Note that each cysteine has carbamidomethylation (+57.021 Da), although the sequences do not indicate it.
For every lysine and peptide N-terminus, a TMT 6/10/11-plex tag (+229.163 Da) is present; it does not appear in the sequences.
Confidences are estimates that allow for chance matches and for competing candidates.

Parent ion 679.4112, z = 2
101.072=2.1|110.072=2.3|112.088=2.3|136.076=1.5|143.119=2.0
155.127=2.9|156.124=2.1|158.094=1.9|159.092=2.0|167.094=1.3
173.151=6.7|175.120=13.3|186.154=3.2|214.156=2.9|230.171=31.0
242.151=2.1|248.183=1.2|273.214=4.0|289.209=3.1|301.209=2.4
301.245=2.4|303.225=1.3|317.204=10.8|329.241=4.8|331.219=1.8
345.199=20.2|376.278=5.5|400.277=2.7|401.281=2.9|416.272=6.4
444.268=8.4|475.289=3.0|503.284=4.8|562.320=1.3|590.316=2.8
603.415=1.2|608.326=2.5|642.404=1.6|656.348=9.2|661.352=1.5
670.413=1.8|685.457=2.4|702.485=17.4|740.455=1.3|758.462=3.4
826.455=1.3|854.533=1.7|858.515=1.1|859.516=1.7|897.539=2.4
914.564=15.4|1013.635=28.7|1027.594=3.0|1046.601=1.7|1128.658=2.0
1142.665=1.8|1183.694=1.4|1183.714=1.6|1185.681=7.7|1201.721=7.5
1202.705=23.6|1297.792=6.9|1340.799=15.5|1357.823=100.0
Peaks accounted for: {"imm. R-NH3": 112.088, "y1-NH3": 158.094, "y1": 175.120, "tag ion": 230.171, "a1": 317.204, "b1": 345.199, "a2": 416.272, "b2": 444.268, "y3": 603.415, "b4": 656.348, "p-H2O^2": 670.413, "y4-NH3": 685.457, "y4": 702.485, "int PDVAK": 740.455, "b6": 826.455, "y6-NH3": 897.539, "y6": 914.564, "y7": 1013.635, "b7": 1183.714, "p": 1357.823}
Candidate sequences:
1. DVPDVAKR - confident
PTMs: only the fixed ones
Formula: C54[13C]8H106N14[15N]2O17
Calculated mass: 1356.8131 Da
Mass error: -3.9 ppm
Share of listed intensity explained: 63%
Cleavages seen: 6 of 7
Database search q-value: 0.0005
Protein match: Citrate synthase (cisY, Q0K8G2)
Organism: Cupriavidus necator
Precursor neutral mass: 1356.808 Da
Stretches of unproven order: P3-D4

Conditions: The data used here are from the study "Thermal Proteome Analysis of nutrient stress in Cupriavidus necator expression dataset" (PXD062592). The sample derives from Cupriavidus necator H16. Experimental condition: strain: H16; material: cells. For digestion, trypsin was used. Acquired on Q Exactive. Fragment m/z values are singly charged equivalents where a charge could be assigned, and as recorded otherwise.